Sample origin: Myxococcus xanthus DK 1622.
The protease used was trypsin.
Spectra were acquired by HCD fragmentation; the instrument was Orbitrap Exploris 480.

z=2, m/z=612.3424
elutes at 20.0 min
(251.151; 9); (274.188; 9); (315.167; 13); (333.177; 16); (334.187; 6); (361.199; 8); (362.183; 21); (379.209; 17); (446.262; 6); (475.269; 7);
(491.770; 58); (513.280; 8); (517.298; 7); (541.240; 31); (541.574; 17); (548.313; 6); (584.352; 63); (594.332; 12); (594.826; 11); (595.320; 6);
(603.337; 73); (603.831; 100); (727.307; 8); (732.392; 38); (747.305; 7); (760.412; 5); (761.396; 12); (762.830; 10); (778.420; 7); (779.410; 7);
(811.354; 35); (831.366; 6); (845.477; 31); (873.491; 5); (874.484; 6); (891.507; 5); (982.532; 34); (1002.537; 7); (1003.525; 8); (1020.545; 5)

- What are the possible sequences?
  QLHLSQALEGK, probability 0.99

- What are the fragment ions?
  - int(LH), 251.151
- y3-H2O, 315.167
- y3, 333.177
- b3-H2O, 361.199
- b3-NH3, 362.183
- b3, 379.209
- y4, 446.262
- b4-NH3, 475.269
- y9 2+, 491.770
- y5, 517.298
- y10 2+, 548.313
- prec-H2O 2+, 603.337
- prec-NH3 2+, 603.831
- y7, 732.392
- b7-H2O, 760.412
- b7-NH3, 761.396
- b7, 778.420
- y8, 845.477
- b8-H2O, 873.491
- b8-NH3, 874.484
- b8, 891.507
- y9, 982.532
- b9-H2O, 1002.537
- b9-NH3, 1003.525
- b9, 1020.545

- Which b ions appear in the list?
  b3, b7, b8 and b9.